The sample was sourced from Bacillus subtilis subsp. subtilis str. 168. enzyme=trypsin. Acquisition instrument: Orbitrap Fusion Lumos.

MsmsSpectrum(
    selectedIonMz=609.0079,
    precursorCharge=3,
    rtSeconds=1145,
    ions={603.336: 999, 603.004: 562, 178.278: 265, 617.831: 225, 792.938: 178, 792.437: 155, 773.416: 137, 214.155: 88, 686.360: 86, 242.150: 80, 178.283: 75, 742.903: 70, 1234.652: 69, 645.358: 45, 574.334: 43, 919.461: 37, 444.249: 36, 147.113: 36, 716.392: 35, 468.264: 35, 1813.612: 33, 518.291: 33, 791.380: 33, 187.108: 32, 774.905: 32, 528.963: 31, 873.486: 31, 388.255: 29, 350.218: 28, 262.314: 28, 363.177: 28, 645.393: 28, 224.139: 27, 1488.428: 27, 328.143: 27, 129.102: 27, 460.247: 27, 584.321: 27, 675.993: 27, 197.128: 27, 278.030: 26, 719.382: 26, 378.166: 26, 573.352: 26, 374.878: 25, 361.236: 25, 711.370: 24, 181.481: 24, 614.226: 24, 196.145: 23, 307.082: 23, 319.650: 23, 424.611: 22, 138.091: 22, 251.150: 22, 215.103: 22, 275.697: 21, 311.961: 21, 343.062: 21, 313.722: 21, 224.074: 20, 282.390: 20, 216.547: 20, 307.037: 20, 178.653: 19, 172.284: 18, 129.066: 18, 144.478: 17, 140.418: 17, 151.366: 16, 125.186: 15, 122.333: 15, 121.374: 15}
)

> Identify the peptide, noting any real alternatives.
QIVLHPGAHVGAGAEAGIK
Assignment confidence: 99%
Alternative assignments: nothing close

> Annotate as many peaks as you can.
147.113 [y1 +K], 388.255 [y4 +AGI], 645.358 [y7 +GAE], 716.392 [y8 +A], 773.416 [y9 +G], 1234.652 [y14], 617.831 [y14++], 686.360 [y15++ +H], 742.903 [y16++ +L], 792.437 [y17++ +V], 242.150 [b2 +QI], 719.382 [b15++], 129.102 [y1-H2O], 224.139 [b2-H2O], 573.352 [b5-H2O], 574.334 [b5-NH3], 468.264 [b9-H2O++], 518.291 [b10-NH3++], 774.905 [b17-NH3++], 214.155 [a2], 603.004 [prec-H2O+++], 603.336 [prec-NH3+++], 129.066 [internal-GA], 251.150 [internal-LH], 350.218 [internal-VLH], 363.177 [internal-HPGA], 792.938 [y17++ iso1]

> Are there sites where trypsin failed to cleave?
There are none.

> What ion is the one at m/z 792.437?
m/z: 792.437 | Ion: y17++ | Description: the last 17 residues (VLHPGAHVGAGAEAGIK), charge 2+